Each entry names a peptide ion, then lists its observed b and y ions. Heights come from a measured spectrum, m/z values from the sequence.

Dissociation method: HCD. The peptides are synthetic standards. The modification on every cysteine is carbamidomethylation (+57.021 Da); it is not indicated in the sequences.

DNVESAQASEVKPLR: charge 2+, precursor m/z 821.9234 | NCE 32
175.1190	94	y1
230.0771	999	b2
329.1456	288	b3
385.2558	571	y3
458.1881	115	b4
513.3508	247	y4
545.2202	50	b5
549.8170	61	y10 2+
593.3329	155	y11 2+
612.4191	135	y5
616.2573	52	b6
657.8542	185	y12 2+
707.3884	124	y13 2+
741.4617	133	y6
744.3159	52	b7
764.4099	76	y14 2+
815.3530	67	b8
828.4938	411	y7
899.5309	554	y8
1027.5895	518	y9
1098.6266	409	y10
1185.6586	709	y11
1314.7012	598	y12
1413.7697	42	y13

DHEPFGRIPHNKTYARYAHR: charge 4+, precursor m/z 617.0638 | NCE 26
175.1190	77	y1
253.0931	340	b2
382.1357	270	b3
420.1934	12	b7 2+
505.2639	21	y12 3+
583.3149	10	y9 2+
593.7913	9	b10 2+
613.9995	12	y15 3+
640.3364	19	y10 2+
663.0222	18	y16 3+
695.3732	999	y17 3+
708.8658	13	y11 2+
738.3873	376	y18 3+
757.3922	27	y12 2+
764.3787	19	b19 3+

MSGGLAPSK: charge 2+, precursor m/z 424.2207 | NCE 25
147.1128	65	y1
219.0798	192	b2
234.1448	22	y2
276.1013	16	b3
286.6738	8	y6 2+
331.1976	385	y3
333.1227	10	b4
358.7005	29	y8 2+
402.2347	135	y4
446.2068	13	b5
515.3188	43	y5
517.2439	9	b6
572.3402	86	y6
629.3617	627	y7
716.3937	999	y8

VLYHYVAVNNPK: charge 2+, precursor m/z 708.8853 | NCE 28
147.1128	236	y1
213.1598	184	b2
244.1656	299	y2
358.2085	72	y3
472.2514	107	y4
513.2820	286	b4
521.2775	805	y9 2+
571.3198	120	y5
602.8091	613	y10 2+
642.3569	355	y6
659.3511	233	y11 2+
676.3453	441	b5
741.4254	545	y7
775.4138	251	b6
846.4509	155	b7
904.4887	999	y8
945.5193	115	b8
1041.5476	328	y9
1059.5621	82	b9
1173.6051	151	b10
1204.6110	150	y10

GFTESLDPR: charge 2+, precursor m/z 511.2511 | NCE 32
175.1190	52	y1
205.0972	72	b2
272.1717	999	y2
306.1448	42	b3
387.1987	12	y3
500.2827	10	y4
587.3148	128	y5
716.3574	77	y6
817.4050	105	y7

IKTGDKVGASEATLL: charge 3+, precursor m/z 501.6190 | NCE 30
132.1019	999	y1
242.1863	257	b2
245.1860	215	y2
258.1448	12	b5 2+
343.2340	33	b3
479.2718	24	b10 2+
543.7931	134	b11 2+
579.3117	261	b12 2+
629.8355	404	b13 2+
643.3774	63	b6
686.3776	119	b14 2+
742.4457	30	b7
870.5043	46	b9
957.5364	25	b10
1086.5790	23	b11
1157.6161	51	b12
1258.6637	50	b13

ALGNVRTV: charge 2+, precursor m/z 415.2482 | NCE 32
118.0863	14	y1
185.1284	93	b2
219.1339	18	y2
242.1499	13	b3
356.1928	5	b4
375.2350	47	y3
379.7296	9	y7 2+
474.3035	66	y4
588.3464	94	y5
645.3679	999	y6
758.4519	48	y7